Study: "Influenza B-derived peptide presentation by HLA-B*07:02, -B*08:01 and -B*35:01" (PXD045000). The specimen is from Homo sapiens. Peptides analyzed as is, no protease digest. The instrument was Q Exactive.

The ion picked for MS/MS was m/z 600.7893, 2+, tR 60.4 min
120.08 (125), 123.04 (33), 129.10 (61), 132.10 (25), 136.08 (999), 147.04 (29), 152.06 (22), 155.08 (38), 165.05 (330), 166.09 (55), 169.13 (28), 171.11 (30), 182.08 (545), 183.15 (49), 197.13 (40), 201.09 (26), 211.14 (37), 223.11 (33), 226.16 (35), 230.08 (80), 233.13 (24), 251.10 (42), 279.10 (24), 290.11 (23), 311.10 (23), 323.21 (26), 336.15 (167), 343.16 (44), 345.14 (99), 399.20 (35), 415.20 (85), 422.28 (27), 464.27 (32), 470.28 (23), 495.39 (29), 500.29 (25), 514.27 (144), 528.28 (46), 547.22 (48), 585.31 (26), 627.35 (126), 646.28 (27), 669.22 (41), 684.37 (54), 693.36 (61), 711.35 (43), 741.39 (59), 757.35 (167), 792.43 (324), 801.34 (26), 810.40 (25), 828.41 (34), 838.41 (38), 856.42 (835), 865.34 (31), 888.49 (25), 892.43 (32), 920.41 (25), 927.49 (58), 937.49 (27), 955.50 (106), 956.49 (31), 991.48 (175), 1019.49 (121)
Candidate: VPIGM[Oxidation]LGGDYY
Reliability: 98%
Calculated monoisotopic mass: 1199.5533 Da
Mass error: +9.0 ppm
Explained intensity: 62%
Precursor neutral mass: 1199.564 Da
Fragment matches: 182.08 is y(1), 345.14 is y(2), 197.13 is b(2), 514.27 is b(5), 627.35 is b(6), 684.37 is b(7), 741.39 is b(8), 856.42 is b(9), 1019.49 is b(10), 792.43 is b(9)-CH4SO, 838.41 is b(9)-H2O, 169.13 is a(2), 171.11 is int IG, 183.15 is int PI-CO, 211.14 is int PI, 251.10 is int DY-CO, 279.10 is int DY, 343.16 is int LGGD, 415.20 is int PIGM[Oxidation], 528.28 is int PIGM[Oxidation]L, 585.31 is int PIGM[Oxidation]LG, 136.08 is imm Y